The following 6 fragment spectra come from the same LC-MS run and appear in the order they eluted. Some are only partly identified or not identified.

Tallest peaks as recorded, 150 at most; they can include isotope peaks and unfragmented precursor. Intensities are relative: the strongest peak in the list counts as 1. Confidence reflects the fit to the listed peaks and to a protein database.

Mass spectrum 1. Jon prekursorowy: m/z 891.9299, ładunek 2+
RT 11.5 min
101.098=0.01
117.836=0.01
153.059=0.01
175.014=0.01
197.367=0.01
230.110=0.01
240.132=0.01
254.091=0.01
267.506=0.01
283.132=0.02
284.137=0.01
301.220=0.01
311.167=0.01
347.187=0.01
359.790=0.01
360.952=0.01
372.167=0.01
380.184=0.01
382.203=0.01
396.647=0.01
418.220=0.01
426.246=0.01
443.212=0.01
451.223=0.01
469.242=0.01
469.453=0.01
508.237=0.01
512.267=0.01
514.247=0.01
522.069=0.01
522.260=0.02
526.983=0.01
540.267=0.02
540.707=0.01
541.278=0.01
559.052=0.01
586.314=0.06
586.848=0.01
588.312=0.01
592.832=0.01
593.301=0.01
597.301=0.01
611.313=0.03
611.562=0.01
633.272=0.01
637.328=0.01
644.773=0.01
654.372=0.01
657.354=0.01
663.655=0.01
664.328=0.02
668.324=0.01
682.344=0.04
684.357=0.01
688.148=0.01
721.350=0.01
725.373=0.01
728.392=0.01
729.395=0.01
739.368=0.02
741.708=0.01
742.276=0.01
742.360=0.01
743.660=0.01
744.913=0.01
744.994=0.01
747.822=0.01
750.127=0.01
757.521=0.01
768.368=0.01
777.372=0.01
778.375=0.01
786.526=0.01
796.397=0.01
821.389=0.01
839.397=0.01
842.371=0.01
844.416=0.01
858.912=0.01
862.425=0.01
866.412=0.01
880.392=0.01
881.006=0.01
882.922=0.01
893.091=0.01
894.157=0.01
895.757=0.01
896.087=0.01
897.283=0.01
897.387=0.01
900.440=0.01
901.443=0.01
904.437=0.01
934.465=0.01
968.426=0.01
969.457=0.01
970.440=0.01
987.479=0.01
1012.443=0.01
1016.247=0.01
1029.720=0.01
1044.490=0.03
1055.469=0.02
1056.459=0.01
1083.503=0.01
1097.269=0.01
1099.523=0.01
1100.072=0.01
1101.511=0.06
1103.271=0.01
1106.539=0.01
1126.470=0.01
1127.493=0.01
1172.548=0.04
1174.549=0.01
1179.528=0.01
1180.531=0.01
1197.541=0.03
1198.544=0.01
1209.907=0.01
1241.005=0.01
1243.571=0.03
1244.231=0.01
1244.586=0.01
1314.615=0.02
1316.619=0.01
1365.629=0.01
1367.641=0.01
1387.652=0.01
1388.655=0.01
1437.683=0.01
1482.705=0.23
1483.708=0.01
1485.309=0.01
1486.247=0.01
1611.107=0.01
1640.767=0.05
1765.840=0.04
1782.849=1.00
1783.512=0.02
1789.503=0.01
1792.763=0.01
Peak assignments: y(3) (347.19), y(4) (418.22), y(6) (586.31), y(7) (657.35), y(8) (728.39), y(10) (900.44), y(11) (987.48), y(12) (1044.49), y(13) (1101.51), y(14) (1172.55), y(15) (1243.57), y(16) (1314.62), y(18) (1482.71), y(19)²⁺ (777.37), y(20) (1640.77), b(3) (230.11), b(6) (469.24), b(7) (540.27), b(8) (611.31), b(9) (682.34), b(10) (739.37), b(11) (796.40), b(14) (1055.47), b(16) (1197.54), b(18) (1365.63), y(11)-H2O (969.46), y(11)-NH3 (970.44), y(13)-H2O (1083.50), y(17)-H2O (1367.64), y(19)-H2O²⁺ (768.37), b(5)-H2O (380.18), b(6)-H2O (451.22), b(7)-H2O (522.26), b(8)-H2O (593.30), b(9)-H2O (664.33), b(10)-H2O (721.35), b(16)-H2O (1179.53), precursor-H2O²⁺ (882.92), precursor (1782.85), int(APA) (240.13), int(APAA) (311.17), int(PAAAA) (382.20), y(8) iso1 (729.40), y(10) iso1 (901.44), b(16)-H2O iso1 (1180.53), b(16) iso1 (1198.54), y(18) iso1 (1483.71)
First choice: AASAPAAAAGGSGDAAPAAAEK
Confidence in the match: highly likely
Mods: none | Share of listed intensity explained: 86% | Protein match: 60S acidic ribosomal protein P0 (PDIGIT_LOCUS5201, A0A9W4XTE7) | Organism: Periconia digitata | Cleavage: one end was not made by the enzyme

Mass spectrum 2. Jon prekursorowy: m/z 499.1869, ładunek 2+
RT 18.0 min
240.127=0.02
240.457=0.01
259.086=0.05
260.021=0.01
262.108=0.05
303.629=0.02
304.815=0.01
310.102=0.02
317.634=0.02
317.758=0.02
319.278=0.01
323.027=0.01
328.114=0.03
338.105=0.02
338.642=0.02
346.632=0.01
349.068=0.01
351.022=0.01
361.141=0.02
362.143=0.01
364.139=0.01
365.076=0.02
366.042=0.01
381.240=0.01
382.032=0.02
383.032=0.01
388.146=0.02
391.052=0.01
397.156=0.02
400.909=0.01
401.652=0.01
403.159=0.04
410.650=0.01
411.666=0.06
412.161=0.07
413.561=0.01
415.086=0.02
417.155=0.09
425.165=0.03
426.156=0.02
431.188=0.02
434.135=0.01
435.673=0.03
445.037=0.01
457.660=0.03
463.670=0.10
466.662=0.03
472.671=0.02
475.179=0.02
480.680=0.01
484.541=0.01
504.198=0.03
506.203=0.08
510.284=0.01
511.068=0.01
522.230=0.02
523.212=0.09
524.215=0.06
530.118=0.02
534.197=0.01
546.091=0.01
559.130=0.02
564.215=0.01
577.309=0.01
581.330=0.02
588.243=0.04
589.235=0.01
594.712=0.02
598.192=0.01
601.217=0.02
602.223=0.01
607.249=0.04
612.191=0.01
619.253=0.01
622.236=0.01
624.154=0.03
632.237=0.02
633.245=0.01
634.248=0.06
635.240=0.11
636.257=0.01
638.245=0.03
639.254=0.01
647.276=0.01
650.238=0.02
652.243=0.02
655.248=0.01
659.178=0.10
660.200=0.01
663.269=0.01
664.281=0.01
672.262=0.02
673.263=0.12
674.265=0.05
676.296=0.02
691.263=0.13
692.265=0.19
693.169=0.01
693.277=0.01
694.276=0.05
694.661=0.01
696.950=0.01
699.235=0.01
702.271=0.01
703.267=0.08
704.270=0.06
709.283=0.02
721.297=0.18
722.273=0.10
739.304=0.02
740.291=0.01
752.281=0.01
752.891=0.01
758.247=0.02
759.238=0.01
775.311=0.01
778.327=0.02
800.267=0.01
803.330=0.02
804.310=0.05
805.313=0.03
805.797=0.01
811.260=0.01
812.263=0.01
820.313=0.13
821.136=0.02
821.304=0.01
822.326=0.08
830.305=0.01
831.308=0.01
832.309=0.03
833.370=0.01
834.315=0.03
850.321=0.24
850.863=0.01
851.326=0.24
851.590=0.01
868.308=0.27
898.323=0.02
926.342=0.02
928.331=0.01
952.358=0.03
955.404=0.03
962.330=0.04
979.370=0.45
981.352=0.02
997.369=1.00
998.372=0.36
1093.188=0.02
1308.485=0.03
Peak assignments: y(3) (364.14), y(4) (546.09), y(5) (659.18), y(6) (758.25), y(8) (926.34), b(6) (634.25), b(8) (850.32), b(7)-H2O (703.27), b(8)-H2O (832.31), a(8) (822.33), b(7)-H2O iso1 (704.27), b(8) iso1 (851.33)
First choice: APAVIESEE with an iron(III) ion in place of three protons (+52.911 Da) (unlocalised)
Confidence in the match: about even

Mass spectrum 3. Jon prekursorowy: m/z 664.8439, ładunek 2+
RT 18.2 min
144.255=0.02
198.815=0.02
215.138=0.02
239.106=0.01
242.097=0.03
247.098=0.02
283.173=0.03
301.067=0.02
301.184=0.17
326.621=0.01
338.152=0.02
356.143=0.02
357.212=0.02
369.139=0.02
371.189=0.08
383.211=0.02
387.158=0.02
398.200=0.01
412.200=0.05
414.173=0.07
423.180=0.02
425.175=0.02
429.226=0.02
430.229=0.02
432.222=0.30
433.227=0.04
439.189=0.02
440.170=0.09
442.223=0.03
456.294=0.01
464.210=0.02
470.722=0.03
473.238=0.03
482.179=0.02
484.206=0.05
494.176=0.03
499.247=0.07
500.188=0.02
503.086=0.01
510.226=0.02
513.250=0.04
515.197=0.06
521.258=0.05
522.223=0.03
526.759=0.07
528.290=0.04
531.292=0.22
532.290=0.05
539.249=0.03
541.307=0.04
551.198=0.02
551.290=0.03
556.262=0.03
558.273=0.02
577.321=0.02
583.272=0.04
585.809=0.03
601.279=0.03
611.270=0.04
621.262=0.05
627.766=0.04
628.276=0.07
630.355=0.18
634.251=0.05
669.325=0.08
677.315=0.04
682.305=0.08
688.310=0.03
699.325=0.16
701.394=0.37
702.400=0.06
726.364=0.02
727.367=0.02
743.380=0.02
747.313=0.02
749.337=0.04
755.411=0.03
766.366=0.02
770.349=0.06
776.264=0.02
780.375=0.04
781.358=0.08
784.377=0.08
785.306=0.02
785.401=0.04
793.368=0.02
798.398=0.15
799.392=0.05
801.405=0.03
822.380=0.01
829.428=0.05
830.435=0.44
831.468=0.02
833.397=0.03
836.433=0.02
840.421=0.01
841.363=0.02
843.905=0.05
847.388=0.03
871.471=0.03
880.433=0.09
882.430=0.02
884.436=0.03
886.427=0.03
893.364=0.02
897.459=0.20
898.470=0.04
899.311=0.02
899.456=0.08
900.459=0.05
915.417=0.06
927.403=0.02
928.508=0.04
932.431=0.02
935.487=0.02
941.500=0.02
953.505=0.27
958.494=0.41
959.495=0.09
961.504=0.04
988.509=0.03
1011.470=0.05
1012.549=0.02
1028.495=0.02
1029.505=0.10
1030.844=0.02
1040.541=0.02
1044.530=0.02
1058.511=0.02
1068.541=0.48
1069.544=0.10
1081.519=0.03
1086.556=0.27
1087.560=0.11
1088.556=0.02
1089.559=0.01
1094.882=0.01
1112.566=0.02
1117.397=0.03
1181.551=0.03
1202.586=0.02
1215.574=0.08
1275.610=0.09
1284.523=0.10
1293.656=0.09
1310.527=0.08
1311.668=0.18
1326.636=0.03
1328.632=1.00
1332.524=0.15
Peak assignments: y(3) (301.18), y(4) (432.22), y(5) (531.29), y(6) (630.36), y(7) (701.39), y(8) (830.44), y(9) (958.49), y(10) (1086.56), b(3) (371.19), b(4) (499.25), b(6) (699.33), b(7) (798.40), b(8) (897.46), b(9) (1028.50), y(3)-H2O (283.17), y(10)-H2O (1068.54), b(7)-H2O (780.38), b(7)-NH3 (781.36), b(8)-NH3 (880.43), b(9)-NH3 (1011.47), a(2) (215.14), y(4) iso1 (433.23), y(7) iso1 (702.40), b(8) iso1 (898.47), y(9) iso1 (959.50), y(10)-H2O iso1 (1069.54), y(10) iso1 (1087.56), y(10) iso2 (1088.56), y(10) iso3 (1089.56)
First choice: LEQQEAVVMPGK
Confidence in the match: almost certain
Mods: none | Share of listed intensity explained: 43% | Protein match: RNA polymerase II degradation factor 1 (PDIGIT_LOCUS13445, A0A9W4UQK3) | Organism: Periconia digitata | Cleavage: one end was not made by the enzyme

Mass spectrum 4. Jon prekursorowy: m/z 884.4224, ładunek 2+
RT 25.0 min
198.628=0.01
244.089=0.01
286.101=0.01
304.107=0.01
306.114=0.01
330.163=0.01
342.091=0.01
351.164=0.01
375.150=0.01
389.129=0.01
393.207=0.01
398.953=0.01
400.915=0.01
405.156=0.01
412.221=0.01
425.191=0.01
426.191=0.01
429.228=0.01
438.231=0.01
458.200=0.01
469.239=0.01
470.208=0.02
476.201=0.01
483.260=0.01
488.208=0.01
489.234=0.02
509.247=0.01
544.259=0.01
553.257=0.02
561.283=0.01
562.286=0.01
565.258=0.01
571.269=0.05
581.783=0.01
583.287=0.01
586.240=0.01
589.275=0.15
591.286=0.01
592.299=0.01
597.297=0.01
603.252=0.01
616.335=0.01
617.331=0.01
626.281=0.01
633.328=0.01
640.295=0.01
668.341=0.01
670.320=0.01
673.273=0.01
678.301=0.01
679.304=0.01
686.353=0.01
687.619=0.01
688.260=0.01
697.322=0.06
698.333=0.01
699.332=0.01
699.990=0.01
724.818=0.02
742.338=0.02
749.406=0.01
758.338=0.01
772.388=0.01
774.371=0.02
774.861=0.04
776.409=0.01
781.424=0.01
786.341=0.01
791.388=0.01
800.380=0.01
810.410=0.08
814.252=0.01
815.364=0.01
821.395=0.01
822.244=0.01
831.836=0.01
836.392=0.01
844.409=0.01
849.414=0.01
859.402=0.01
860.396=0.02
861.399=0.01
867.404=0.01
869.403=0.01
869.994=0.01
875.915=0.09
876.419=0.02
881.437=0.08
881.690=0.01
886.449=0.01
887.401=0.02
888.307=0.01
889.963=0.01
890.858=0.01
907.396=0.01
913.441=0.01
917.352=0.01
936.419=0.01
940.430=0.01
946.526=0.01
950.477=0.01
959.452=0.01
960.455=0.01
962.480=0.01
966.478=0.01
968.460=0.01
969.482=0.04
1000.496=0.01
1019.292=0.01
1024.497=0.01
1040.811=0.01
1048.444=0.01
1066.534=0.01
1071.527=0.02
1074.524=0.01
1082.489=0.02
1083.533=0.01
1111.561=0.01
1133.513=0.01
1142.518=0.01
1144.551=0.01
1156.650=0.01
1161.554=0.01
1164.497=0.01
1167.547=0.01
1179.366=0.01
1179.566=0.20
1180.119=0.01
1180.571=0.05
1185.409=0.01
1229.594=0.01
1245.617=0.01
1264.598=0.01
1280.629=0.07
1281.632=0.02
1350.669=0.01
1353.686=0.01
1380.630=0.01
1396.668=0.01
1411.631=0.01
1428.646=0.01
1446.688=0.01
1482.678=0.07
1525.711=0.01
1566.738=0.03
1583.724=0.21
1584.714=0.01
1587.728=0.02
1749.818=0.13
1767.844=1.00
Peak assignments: y(4) (469.24), y(5) (583.29), y(6) (697.32), y(7) (810.41), y(8) (881.44), y(9) (968.46), y(11) (1179.57), y(12) (1280.63), y(14) (1482.68), y(15) (1583.72), b(6) (589.28), b(8) (800.38), b(9) (887.40), b(11) (1071.53), b(14) (1428.65), y(9)-H2O (950.48), y(11)-H2O (1161.55), y(11)-NH3²⁺ (581.78), b(6)-H2O (571.27), b(9)-H2O (869.40), b(10)-H2O (940.43), b(12)-H2O (1167.55), b(14)-NH3 (1411.63), a(6) (561.28), precursor-NH3²⁺ (875.92), precursor (1767.84), int(PNSALN) (597.30), a(6) iso1 (562.29), precursor-NH3²⁺ iso1 (876.42), y(11) iso1 (1180.57), y(12) iso1 (1281.63), y(15) iso1 (1584.71)
First choice: AITSDTPNSALNNELAH
Confidence in the match: almost certain
Mods: none | Share of listed intensity explained: 69% | Protein match: Tetratricopeptide repeat domain containing protein (PDIGIT_LOCUS6816, A0A9W4UFI2) | Organism: Periconia digitata | Cleavage: one end was not made by the enzyme

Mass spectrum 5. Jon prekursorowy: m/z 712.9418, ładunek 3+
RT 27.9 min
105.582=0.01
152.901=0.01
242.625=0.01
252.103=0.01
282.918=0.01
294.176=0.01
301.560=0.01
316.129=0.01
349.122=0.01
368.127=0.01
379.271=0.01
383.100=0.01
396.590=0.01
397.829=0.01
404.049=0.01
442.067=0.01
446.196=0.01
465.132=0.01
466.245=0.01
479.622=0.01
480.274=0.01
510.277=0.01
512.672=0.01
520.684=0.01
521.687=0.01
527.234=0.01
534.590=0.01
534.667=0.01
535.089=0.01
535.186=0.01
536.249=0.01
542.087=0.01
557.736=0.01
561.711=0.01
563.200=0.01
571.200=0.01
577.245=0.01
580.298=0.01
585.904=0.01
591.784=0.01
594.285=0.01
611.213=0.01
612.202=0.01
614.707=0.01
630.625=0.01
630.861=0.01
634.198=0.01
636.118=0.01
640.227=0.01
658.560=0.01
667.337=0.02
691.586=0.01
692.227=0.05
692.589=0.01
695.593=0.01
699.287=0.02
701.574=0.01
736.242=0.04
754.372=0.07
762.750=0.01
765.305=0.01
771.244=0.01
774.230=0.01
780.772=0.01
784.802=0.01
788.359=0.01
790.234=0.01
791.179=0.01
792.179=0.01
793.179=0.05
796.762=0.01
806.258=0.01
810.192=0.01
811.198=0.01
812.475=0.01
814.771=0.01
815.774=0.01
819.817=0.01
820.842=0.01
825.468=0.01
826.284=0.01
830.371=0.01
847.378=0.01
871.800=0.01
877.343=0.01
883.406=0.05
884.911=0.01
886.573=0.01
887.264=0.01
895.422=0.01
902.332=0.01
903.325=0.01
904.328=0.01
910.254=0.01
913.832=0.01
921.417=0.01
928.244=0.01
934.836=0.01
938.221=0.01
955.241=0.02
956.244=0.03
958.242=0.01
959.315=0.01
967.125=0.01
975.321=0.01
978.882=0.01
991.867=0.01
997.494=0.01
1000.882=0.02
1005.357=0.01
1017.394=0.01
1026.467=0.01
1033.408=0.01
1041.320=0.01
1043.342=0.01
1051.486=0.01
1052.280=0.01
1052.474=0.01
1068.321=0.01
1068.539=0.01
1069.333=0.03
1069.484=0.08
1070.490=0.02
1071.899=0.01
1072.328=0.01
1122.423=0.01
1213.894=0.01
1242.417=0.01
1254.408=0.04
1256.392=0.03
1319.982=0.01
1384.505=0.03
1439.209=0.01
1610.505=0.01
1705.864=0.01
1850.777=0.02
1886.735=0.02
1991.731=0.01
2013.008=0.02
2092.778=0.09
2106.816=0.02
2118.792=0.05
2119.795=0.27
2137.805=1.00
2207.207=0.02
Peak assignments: y(2) (294.18), y(6) (580.30), y(7) (667.34), y(8) (754.37), y(9) (883.41), y(10) (1069.48), y(11)²⁺ (591.78), b(6) (792.18), b(6)²⁺ (396.59), b(7) (955.24), b(8) (1068.32), b(8)²⁺ (534.67), b(9) (1254.41), b(10)²⁺ (692.23), b(13)²⁺ (814.77), b(15)²⁺ (871.80), y(10)-H2O (1051.49), y(10)-NH3 (1052.47), y(16)-NH3²⁺ (934.84), y(17)-NH3²⁺ (991.87), b(7)-NH3 (938.22), b(13)-H2O (1610.51), b(13)-NH3²⁺ (806.26), y(10) iso1 (1070.49)
First choice: HNDDEQYIWESSAGGTFK plus an iron(III) ion in place of three protons (+52.911 Da), site not determined
Confidence in the match: about even

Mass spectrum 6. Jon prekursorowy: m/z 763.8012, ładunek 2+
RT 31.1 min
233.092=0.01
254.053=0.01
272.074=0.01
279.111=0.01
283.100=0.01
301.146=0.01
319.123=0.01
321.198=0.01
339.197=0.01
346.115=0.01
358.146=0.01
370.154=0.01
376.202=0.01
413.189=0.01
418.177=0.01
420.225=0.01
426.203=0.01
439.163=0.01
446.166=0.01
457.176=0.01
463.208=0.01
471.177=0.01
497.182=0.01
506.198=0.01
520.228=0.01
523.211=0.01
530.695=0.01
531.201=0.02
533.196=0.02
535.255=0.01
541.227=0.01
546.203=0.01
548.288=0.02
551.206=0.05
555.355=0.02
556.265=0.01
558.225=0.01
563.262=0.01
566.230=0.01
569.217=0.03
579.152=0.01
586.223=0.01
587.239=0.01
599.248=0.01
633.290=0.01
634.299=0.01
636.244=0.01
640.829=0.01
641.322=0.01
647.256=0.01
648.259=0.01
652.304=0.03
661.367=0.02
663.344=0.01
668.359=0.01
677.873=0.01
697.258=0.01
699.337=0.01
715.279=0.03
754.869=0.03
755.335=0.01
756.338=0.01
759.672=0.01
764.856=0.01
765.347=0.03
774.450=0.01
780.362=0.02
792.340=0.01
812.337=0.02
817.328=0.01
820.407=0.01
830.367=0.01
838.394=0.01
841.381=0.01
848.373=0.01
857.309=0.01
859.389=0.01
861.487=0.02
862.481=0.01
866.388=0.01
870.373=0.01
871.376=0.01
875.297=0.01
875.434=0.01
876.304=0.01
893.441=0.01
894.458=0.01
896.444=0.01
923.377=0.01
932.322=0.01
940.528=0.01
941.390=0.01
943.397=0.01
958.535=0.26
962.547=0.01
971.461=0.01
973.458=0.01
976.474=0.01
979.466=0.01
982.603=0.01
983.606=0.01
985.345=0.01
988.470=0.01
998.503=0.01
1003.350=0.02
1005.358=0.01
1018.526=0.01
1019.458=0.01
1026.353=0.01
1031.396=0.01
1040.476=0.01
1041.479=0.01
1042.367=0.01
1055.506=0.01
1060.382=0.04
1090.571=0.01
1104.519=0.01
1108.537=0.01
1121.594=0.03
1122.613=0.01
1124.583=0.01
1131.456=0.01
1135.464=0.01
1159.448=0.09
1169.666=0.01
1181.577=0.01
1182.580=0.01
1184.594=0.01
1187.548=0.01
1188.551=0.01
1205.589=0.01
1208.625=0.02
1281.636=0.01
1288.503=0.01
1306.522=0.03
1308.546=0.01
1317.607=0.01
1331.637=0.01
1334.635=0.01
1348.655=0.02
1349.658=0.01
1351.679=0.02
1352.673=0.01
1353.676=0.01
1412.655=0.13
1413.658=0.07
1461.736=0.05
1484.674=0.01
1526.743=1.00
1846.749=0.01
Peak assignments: y(7) (652.30), y(8) (812.34), y(9) (941.39), b(5) (586.22), b(6) (715.28), b(7) (875.30), b(8) (932.32), b(9) (1003.35), b(10) (1060.38), b(11) (1159.45), b(12) (1306.52), y(9)-H2O (923.38), b(2)-H2O (272.07), b(4)-H2O (497.18), b(6)-H2O (697.26), b(9)-H2O (985.35), b(10)-H2O (1042.37), b(12)-H2O (1288.50), a(11) (1131.46), b(7) iso1 (876.30)
First choice: EC[+57.0215]PQAEC[+57.0215]GAGVFMA
Confidence in the match: highly likely
Mods: carbamidomethylation on C2 and carbamidomethylation on C7 | Share of listed intensity explained: 12% | Protein match: Ubiquitin-like domain-containing protein (PDIGIT_LOCUS8171, A0A9W4UG45) | Organism: Periconia digitata | Cleavage: one end was not made by the enzyme

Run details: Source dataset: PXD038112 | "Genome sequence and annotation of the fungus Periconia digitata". Source species: Periconia digitata. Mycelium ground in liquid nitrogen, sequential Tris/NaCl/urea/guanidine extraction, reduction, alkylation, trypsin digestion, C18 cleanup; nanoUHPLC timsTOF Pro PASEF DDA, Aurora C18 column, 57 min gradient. The sample: strain: Y3 (CNCM I-4278); material: mycelium. Protein cleavage by trypsin. Data acquired on timsTOF Pro.